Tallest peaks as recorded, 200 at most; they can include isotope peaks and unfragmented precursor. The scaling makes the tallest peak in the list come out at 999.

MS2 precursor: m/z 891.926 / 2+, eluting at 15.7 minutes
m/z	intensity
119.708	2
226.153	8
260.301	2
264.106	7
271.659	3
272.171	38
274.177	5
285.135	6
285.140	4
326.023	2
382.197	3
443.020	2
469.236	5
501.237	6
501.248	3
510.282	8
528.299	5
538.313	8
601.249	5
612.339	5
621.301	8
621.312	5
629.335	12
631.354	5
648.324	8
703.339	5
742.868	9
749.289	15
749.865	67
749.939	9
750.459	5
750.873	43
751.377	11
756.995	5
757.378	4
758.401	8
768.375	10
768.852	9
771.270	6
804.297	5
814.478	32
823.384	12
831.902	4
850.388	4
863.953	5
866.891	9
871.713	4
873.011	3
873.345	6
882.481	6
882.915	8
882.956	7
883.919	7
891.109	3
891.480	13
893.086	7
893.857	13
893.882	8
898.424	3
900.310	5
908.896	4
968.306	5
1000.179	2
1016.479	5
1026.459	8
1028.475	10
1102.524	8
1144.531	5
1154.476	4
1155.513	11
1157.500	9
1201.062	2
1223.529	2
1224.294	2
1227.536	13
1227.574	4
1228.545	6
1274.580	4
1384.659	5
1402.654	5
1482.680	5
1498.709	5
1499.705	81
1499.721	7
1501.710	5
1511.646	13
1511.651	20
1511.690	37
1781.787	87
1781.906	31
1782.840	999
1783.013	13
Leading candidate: FHPKEEEEQKNDPR
Match probability: 0.90
Formula: C76H115N23O27
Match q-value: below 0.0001
Source protein: DUF177 domain-containing protein (D1631_17795, A0A3M7TKG2)
Observed mass: 1781.837 Da
Explained peaks: y2 (272.171) | b2 (285.135) | b3 (382.197) | y4 (501.248) | b4 (510.282) | b5-H2O (621.312) | y5 (629.335) | y12++ (749.865) | b6 (768.375) | precursor-H2O++ (882.915) | b8 (1026.459) | y9 (1144.531) | y11-NH3 (1384.659) | y12 (1498.709) | y12 isotope (1499.721) | b12 (1511.690) | precursor (1782.840)

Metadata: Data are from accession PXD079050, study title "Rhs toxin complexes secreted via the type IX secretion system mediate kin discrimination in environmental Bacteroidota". Material from Chryseobacterium nematophagum was analysed. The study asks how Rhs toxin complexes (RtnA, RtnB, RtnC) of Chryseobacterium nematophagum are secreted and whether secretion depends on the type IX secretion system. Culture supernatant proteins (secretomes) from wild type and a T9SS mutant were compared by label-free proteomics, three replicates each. Conditions of this sample: material: culture supernatant (secreted proteins); time: overnight culture; extract: TCA precipitation. Enzyme used for proteolysis: trypsin. Recorded on timsTOF HT.